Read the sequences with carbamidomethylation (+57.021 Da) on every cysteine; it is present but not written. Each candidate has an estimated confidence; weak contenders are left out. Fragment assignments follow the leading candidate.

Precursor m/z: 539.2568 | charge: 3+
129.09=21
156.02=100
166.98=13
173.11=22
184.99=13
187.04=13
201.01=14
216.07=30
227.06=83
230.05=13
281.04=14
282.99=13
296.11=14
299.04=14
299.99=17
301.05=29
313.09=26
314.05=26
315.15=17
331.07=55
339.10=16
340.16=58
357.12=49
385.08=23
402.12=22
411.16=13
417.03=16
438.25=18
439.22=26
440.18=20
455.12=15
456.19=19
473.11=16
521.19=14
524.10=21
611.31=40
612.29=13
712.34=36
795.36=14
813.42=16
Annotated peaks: y1+ 156.02; y2+ 227.06; y3+ 340.16; y4+ 439.22; y6+ 611.31; y7+ 712.34; y7++ 357.12; y8+ 813.42; b2+ 216.07; b3+ 331.07; b4+ 402.12; b5+ 473.11; y8-H2O+ 795.36; b3-H2O+ 313.09; b4-NH3+ 385.08; b5-H2O+ 455.12; y6+ isotope 612.29
Top candidate: TNDAAGDGTTTATVLAH, firm
Modified residues: none
Chemical formula: C65H106N20O28
Mass error: +0.0 ppm
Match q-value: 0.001
Protein match: Chaperonin GroEL 2 (groEL2, Q10WQ4)
Protein positions: 80-96
Cleavage: one end was not made by the enzyme

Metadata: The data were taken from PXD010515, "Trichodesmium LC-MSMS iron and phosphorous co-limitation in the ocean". The specimen is from Trichodesmium erythraeum IMS101. Experimental condition: strain: IMS101. Protease: trypsin. Measurements were performed with Orbitrap Fusion as the instrument. Low-resolution MS/MS; allow 0.5 m/z on fragment masses.